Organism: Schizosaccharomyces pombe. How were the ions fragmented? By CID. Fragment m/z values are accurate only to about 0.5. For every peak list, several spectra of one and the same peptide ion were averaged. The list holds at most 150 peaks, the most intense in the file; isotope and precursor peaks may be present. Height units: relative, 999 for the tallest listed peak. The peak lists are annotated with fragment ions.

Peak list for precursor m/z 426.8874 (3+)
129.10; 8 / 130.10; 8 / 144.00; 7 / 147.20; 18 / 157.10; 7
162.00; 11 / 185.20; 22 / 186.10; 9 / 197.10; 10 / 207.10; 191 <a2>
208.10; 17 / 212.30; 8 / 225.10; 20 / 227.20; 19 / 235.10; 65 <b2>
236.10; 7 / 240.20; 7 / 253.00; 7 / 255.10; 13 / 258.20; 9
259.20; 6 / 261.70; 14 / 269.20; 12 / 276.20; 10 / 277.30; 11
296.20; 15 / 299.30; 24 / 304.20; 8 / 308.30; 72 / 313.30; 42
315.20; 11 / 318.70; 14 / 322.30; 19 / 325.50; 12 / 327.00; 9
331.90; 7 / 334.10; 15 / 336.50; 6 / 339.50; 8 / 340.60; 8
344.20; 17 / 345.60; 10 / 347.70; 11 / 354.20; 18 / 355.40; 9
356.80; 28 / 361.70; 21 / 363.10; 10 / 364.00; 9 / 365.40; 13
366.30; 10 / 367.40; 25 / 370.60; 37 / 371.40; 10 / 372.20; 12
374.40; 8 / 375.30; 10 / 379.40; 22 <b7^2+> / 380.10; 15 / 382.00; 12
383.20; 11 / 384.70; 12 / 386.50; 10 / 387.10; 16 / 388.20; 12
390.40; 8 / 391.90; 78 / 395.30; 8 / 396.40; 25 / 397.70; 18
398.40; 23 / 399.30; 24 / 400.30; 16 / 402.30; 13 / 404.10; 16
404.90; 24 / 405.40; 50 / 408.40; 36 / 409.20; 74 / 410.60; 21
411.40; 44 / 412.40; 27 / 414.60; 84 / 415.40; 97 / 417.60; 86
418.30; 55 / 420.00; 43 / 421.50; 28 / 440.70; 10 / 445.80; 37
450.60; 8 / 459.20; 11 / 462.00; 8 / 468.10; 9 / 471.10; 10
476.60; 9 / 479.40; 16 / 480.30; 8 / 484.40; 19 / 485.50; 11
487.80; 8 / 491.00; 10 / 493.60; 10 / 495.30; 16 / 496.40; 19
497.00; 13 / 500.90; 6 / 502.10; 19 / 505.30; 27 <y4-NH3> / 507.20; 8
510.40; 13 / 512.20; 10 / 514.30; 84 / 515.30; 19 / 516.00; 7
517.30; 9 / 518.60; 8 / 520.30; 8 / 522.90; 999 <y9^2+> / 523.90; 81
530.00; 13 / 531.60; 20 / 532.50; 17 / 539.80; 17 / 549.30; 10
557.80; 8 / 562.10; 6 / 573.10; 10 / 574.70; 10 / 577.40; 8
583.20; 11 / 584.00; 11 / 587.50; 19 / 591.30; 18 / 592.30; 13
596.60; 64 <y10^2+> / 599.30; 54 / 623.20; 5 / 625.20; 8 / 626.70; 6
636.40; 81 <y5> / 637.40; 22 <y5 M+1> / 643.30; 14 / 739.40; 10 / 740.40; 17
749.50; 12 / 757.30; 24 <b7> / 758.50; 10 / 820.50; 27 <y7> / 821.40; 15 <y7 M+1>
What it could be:
1. SFSHALNVFEK: very high, 99%
Elemental formula: C59H87N15O17
Theoretical neutral mass: 1277.6404 Da
Explained intensity: 37%
Cleavages seen: 5 of 10
Source protein: Nuclear cap-binding protein subunit 1 (cbc1, O14253)
Protein positions: 574-584
Protein's organism: Schizosaccharomyces pombe